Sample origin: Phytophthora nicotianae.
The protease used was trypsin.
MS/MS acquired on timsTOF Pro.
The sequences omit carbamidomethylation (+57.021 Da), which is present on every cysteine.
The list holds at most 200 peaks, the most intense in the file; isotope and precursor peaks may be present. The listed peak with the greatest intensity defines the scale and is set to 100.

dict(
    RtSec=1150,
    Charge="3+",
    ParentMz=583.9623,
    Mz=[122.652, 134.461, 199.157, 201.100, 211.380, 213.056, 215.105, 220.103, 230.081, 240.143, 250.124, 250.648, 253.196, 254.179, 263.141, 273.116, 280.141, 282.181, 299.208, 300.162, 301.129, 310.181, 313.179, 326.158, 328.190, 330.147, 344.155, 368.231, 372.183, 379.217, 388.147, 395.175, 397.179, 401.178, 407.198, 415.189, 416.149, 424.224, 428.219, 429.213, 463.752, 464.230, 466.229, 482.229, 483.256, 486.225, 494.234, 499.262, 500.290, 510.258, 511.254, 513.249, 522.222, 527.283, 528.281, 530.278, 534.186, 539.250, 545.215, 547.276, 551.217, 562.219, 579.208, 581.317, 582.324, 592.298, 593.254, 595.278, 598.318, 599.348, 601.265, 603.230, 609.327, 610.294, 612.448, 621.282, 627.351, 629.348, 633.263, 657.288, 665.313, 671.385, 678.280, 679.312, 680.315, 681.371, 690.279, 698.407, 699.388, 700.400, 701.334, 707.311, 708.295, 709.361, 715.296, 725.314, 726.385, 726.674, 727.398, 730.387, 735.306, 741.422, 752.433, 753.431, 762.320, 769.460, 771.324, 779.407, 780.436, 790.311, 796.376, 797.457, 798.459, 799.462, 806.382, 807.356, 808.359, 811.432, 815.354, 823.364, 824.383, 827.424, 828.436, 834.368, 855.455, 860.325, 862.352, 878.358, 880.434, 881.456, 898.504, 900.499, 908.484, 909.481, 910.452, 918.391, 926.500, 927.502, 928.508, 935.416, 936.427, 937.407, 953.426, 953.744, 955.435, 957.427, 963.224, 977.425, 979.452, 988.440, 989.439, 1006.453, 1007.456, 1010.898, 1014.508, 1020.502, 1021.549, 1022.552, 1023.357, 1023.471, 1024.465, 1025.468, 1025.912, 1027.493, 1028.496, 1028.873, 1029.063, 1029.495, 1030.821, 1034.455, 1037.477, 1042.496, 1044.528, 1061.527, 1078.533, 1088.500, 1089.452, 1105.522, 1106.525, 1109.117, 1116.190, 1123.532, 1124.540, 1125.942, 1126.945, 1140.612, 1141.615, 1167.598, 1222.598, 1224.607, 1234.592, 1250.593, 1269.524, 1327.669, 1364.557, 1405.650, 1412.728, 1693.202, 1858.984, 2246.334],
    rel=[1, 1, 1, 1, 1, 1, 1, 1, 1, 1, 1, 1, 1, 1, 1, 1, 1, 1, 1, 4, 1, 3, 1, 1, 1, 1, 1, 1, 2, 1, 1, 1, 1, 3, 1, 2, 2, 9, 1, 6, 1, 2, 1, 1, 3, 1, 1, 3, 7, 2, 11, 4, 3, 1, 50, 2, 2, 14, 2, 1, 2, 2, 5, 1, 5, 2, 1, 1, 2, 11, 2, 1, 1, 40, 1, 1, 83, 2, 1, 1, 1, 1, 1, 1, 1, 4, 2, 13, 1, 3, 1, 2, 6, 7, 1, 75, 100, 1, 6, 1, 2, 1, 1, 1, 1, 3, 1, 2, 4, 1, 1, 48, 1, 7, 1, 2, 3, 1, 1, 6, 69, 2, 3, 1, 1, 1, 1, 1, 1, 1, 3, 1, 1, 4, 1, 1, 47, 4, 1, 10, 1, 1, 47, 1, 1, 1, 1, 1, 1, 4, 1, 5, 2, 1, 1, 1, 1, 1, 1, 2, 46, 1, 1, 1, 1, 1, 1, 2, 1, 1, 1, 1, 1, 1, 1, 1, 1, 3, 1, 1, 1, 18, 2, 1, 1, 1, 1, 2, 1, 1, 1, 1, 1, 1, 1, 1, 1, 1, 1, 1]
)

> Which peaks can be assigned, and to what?
y2 +YK (310.18); y3 +N (424.22); y4 +D (539.25); y6 +DA (725.31); y7 +V (824.38); y8 +E (953.43); y9 +A (1024.47); y10 +V (1123.53); y11 +V (1222.60); b4 (429.21); b5 +V (528.28); b6 +V (627.35); b8 +VA (797.46); b9 +E (926.50); b9++ (463.75); y3-NH3 (407.20); y4-NH3 (522.22); y6-H2O (707.31); y6-NH3 (708.30); y7-NH3 (807.36); y8-H2O (935.42); y9-H2O (1006.45); y10-H2O (1105.52); y13-H2O++ (709.36); b5-NH3 (511.25); b8-NH3 (780.44); b9-H2O (908.48); b9-NH3 (909.48); a5 (500.29); a8 (769.46); a9 (898.50); internal VD (215.11); internal DN (230.08); internal DNVV (428.22); b8 M+1 (798.46); b9 M+1 (927.50); b9 M+2 (928.51); y8-H2O M+1 (936.43); y9-H2O M+1 (1007.46); y9 M+1 (1025.47); y10-H2O M+1 (1106.53); y10 M+1 (1124.54)

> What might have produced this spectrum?
KADNVVVAEVDADNYK [high, 99%]